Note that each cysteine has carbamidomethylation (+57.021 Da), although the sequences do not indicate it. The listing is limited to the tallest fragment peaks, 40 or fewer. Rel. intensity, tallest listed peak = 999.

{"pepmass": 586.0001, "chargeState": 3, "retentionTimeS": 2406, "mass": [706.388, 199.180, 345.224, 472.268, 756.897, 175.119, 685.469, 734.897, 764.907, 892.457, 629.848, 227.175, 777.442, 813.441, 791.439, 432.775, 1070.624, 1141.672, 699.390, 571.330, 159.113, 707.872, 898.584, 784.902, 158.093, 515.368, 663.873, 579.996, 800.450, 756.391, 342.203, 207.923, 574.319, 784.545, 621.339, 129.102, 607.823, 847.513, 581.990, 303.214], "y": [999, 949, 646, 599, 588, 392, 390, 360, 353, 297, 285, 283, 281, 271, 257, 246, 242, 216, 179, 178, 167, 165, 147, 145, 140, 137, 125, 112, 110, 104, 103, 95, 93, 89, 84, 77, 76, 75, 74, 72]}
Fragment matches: y1 +R at 175.119; y3 +GL at 345.224; y8 at 892.457; y11²⁺ +PLR at 629.848; y12³⁺ +R at 472.268; b2 +LI at 227.175; b3 +D at 342.203; b7²⁺ at 432.775; b12²⁺ at 706.388; b13²⁺ +G at 734.897; b14²⁺ +L at 791.439; y1-NH3 at 158.093; y11-NH3²⁺ at 621.339; y12-NH3²⁺ at 699.390; y13-NH3²⁺ at 756.897; y14-NH3²⁺ at 813.441; b7-NH3 at 847.513; a2 at 199.180; parent-H2O³⁺ at 579.996
Best candidate: LIDRPLRPSFTDGLR (99%)
Modified residues: none
Monoisotopic mass: 1754.9792 Da
Precursor error: -0.4 ppm
Intensity explained: 67%
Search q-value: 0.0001
Protein: Polyribonucleotide nucleotidyltransferase (pnp, A0A9R0UBP2)
Residues: 105-119
Taxon: Amycolatopsis mediterranei

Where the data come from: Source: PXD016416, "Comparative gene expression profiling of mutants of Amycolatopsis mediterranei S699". Sample: Amycolatopsis mediterranei S699. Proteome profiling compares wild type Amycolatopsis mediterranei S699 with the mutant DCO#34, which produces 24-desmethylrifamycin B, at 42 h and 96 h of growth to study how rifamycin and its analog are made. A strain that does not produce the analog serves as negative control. Recorded for this sample: material: cells. Protease for the digest: trypsin. Acquired on Q Exactive.